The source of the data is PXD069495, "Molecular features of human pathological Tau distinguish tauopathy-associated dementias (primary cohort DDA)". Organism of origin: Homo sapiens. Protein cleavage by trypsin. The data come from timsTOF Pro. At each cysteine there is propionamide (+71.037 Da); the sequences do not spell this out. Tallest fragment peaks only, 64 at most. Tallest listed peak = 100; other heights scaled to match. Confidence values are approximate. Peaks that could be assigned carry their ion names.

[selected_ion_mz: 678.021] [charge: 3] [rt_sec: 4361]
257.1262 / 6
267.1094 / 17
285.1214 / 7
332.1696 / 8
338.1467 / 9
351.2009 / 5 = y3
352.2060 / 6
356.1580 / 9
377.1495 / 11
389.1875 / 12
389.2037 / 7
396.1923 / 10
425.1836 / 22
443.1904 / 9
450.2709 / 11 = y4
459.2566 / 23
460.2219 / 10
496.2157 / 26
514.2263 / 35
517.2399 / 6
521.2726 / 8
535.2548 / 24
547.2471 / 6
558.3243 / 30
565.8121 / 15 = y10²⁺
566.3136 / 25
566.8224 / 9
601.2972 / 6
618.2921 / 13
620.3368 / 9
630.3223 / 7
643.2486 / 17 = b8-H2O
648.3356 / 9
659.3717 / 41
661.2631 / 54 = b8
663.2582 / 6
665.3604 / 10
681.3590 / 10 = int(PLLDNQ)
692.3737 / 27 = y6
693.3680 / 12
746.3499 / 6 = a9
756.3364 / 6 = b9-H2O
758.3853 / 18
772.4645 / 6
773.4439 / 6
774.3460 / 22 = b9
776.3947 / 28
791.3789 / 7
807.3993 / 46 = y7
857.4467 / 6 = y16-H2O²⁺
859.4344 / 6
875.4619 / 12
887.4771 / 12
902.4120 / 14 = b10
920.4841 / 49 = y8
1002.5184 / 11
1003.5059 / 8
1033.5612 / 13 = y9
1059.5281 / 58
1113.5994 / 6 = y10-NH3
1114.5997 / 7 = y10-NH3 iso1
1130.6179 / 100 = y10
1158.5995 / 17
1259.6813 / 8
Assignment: [Formyl]-AGGSASAMLQPLLDNQVGFK (very low, 15%); else AGGSAS[Formyl]AMLQPLLDNQVGFK (very low, 10%); else AGGS[Formyl]ASAMLQPLLDNQVGFK (very low, 5%)
The doubt is over which residue is modified.
Neutral mass: 2031.041 Da